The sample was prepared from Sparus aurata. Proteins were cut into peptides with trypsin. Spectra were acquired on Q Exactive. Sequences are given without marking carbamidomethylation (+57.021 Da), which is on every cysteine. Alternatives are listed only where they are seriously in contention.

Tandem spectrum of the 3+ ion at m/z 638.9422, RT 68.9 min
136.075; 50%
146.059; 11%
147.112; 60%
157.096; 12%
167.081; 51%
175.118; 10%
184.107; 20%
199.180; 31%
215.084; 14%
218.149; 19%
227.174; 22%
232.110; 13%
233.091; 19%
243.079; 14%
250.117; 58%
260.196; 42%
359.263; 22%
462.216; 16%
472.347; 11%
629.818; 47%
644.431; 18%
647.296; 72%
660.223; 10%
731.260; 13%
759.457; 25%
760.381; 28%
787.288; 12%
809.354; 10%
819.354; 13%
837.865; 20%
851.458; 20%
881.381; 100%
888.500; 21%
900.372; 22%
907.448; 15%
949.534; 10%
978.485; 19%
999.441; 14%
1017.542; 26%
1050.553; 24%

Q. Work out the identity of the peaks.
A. 147.112 is y1; 218.149 is y2; 462.216 is y4; 647.296 is y6; 760.381 is y7; 907.448 is y8; 978.485 is y9; 819.354 is y14^2; 250.117 is a2; 136.075 is Imm-Y

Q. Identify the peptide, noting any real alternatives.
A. NYDYDHEAFLGQDEAK
Confidence in the match: 99%